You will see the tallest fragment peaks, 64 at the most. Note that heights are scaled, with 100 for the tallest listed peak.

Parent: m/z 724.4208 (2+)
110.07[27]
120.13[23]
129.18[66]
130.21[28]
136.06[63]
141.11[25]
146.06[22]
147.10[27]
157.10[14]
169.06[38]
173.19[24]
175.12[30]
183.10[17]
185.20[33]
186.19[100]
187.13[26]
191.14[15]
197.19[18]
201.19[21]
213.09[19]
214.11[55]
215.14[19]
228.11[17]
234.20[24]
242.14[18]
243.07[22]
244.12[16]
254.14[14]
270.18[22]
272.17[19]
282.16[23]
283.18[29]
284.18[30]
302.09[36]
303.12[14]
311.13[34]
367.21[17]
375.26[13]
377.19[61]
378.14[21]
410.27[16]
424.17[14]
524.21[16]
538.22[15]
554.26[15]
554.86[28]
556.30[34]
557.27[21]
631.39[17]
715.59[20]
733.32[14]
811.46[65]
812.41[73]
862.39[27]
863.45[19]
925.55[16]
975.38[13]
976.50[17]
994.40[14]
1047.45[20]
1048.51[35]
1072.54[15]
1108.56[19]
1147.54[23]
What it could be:
1. NVYFIPSAPALKK (prob. 99%)
Mods: none
Formula: C70H110N16O17
Monoisotopic mass: 1446.8235 Da
Intensity explained: 32%
Cleavages seen: 6 of 12
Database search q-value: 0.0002
Observed mass: 1446.827 Da
Annotation: y(1) = 147.10, y(5) = 556.30, y(8) = 811.46, b(2) = 214.11, b(3) = 377.19, b(4) = 524.21, y(1)-18 = 129.18, a(2) = 186.19, parent-18^2 = 715.59, imm F = 120.13, imm Y = 136.06, b(3) isotope = 378.14

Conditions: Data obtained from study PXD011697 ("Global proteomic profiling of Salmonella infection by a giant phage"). Derived from Salmonella phage SPN3US. Recorded for this sample: material: cells; medium: M9CA medium with glucose. Proteolysis was carried out with trypsin. Data were collected on Orbitrap Fusion Lumos. The fragment scans are low resolution (about ±0.5 m/z).